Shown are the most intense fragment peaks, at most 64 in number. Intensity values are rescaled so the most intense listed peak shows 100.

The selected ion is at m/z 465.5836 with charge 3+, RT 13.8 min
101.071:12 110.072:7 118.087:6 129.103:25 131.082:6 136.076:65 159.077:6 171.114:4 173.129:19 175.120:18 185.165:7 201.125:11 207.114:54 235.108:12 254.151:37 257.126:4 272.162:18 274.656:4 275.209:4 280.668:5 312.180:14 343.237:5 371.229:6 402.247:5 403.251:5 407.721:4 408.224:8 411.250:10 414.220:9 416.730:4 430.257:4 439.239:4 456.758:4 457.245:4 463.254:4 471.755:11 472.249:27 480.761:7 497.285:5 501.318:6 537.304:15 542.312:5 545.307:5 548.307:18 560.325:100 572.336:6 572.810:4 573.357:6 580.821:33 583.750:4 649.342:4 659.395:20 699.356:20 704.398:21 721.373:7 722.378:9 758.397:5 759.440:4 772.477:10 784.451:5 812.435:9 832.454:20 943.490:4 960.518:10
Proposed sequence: AYSLQQGVHVHR
Match confidence: confident, 99%
PTMs: none
Calculated monoisotopic mass: 1393.7215 Da
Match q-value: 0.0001
Protein: 1,4-alpha-glucan branching enzyme (SAMN02745219_00624, A0A1M6CBA7)
Position in protein: 588-599
Measured neutral mass: 1393.729 Da
Order taken from the database: A1-Y2, G7-V8
Interpreted peaks:
* 136.076 = immonium Y
* 207.114 = a(2)
* 580.821 = y(10)++
* 472.249 = y(8)-NH3++
* 704.398 = y(6)
* 832.454 = y(7)
* 173.129 = internal-SL-CO
* 175.120 = y(1)
* 548.307 = y(4)
* 537.304 = y(9)++
* 312.180 = y(2)
* 101.071 = immonium Q
* 235.108 = b(2)
* 201.125 = internal-SL
* 411.250 = y(3)
* 960.518 = y(8)
* 110.072 = immonium H
* 480.761 = y(8)++
* 943.490 = y(8)-NH3
* 457.245 = internal-SLQQ
* 257.126 = internal-QQ
* 416.730 = y(7)++
* 274.656 = y(4)++

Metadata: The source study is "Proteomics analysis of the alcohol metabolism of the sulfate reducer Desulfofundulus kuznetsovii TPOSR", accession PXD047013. Source organism: Desulfofundulus sp. TPOSR. Sample details: strain: TPOSR (DSM 110707); genome: GCF_011393055.1; material: cells; treatment: lactate (20 mM) as electron donor; time: mid-exponential phase. The digest was prepared with trypsin. Tandem mass spectra were obtained on Orbitrap Exploris 480 by means of HCD fragmentation.